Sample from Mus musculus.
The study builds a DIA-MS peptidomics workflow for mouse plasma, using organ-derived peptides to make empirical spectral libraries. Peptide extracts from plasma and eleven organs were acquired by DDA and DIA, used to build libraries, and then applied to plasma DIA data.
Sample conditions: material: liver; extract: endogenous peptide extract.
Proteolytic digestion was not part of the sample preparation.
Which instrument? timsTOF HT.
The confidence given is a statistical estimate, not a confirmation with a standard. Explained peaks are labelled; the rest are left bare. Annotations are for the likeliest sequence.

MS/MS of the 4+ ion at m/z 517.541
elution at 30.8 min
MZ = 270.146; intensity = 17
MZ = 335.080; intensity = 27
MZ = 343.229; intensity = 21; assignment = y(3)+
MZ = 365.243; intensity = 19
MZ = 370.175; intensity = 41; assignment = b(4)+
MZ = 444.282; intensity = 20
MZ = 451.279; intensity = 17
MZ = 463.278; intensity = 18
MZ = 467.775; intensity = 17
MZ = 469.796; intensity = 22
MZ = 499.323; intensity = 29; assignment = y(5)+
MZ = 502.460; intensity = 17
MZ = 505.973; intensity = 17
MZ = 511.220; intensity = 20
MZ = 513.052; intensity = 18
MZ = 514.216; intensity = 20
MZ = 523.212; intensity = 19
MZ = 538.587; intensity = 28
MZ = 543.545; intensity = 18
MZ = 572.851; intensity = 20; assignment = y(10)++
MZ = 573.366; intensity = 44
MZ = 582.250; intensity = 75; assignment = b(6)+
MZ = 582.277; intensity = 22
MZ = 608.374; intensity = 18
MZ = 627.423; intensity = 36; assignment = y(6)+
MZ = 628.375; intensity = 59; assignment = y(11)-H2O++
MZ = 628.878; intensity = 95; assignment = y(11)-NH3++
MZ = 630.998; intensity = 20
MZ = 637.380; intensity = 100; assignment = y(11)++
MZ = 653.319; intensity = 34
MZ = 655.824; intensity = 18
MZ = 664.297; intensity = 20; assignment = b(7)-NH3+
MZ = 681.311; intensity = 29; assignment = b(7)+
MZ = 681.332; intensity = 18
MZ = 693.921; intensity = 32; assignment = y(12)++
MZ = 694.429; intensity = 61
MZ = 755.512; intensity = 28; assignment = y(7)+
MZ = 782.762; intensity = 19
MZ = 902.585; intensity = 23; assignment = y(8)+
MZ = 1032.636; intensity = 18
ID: APNSPDVLEIEFKKGVPVK
Certainty: secure
Chemical formula: C95H155N23O28
Backbone bonds with an ion: 10 of 18
Residues whose order the peaks leave open: A1-S4, P5-D6, I10-E11, G15-V16, P17-K19